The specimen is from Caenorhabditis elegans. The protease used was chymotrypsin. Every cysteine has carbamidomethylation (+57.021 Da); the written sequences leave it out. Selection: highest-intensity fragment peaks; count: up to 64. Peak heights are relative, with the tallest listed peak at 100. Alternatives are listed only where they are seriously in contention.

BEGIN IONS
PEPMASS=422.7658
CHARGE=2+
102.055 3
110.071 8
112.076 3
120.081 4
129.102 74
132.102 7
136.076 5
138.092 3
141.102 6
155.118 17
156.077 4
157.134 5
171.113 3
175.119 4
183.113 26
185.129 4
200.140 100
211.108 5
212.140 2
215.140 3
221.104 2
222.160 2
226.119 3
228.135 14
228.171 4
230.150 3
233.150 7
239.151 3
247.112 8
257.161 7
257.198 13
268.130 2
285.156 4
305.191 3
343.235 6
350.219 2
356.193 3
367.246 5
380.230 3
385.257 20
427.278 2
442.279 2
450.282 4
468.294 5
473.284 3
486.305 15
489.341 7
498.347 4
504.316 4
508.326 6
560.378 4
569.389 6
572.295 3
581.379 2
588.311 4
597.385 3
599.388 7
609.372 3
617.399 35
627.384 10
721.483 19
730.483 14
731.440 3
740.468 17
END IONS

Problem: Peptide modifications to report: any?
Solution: None.

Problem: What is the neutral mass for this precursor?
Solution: The expression (m/z − 1.00728) × 2 evaluates to 843.517 Da.

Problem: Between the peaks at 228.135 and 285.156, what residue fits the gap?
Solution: The two peaks differ by 57.021; this matches glycine (G), residue mass 57.021.

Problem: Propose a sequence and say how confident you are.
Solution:
1. NLGAKKTL	very strong, 99%

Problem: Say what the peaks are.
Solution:
ion	m/z
a2	200.140
y6	617.399
internal-GAKK	385.257
b2	228.135
y7	730.483
y4	489.341
y1	132.102
a3	257.161
y6-H2O	599.388
y2	233.150
y3-H2O	343.235
b2-NH3	211.108
y5	560.378
b3	285.156
y2-H2O	215.140
b4	356.193
b3-NH3	268.130

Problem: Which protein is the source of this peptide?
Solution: Hydroxyacid-oxoacid transhydrogenase, mitochondrial (hphd-1, Q9U2M4), residues 67 to 74.